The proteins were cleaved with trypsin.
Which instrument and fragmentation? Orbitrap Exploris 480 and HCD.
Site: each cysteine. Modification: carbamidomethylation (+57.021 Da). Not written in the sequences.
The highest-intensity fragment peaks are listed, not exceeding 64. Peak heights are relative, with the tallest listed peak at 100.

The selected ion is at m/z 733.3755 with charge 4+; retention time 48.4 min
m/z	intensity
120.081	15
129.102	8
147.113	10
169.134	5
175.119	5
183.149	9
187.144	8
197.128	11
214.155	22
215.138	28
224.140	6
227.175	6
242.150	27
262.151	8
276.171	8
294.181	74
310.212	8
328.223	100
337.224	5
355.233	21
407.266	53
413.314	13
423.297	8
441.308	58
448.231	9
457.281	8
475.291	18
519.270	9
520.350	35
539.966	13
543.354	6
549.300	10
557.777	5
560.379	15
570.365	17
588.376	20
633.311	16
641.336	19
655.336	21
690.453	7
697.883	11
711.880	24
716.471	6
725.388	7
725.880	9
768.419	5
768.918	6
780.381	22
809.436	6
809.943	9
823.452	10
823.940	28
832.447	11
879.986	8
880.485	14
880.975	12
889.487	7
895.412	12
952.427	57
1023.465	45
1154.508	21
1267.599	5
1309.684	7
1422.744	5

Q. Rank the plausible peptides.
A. QLLPIGDQIAHHSGPVIMAGDFNAWSR [very high, 99%]

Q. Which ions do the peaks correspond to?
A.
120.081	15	Imm-F
129.102	8	?
147.113	10	?
169.134	5	?
175.119	5	y1
183.149	9	?
187.144	8	?
197.128	11	?
214.155	22	a2
215.138	28	?
224.140	6	b2-H2O
227.175	6	?
242.150	27	b2
262.151	8	y2
276.171	8	?
294.181	74	?
310.212	8	int PVI
328.223	100	?
337.224	5	b3-H2O
355.233	21	b3
407.266	53	?
413.314	13	?
423.297	8	?
441.308	58	?
448.231	9	y3
457.281	8	?
475.291	18	?
519.270	9	y4
520.350	35	?
539.966	13	?
543.354	6	?
549.300	10	?
557.777	5	?
560.379	15	?
570.365	17	?
588.376	20	?
633.311	16	y5
641.336	19	?
655.336	21	?
690.453	7	?
697.883	11	?
711.880	24	?
716.471	6	?
725.388	7	b14-H2O++
725.880	9	b14-NH3++
768.419	5	?
768.918	6	?
780.381	22	y6
809.436	6	?
809.943	9	?
823.452	10	b16-H2O++
823.940	28	b16-NH3++
832.447	11	b16++
879.986	8	b17-H2O++
880.485	14	b17-NH3++
880.975	12	?
889.487	7	?
895.412	12	y7
952.427	57	y8
1023.465	45	y9
1154.508	21	y10
1267.599	5	y11
1309.684	7	?
1422.744	5	?

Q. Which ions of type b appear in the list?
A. b2, b3 and b16.

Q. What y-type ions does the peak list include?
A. y1, y2, y3, y4, y5, y6, y7, y8, y9, y10 and y11.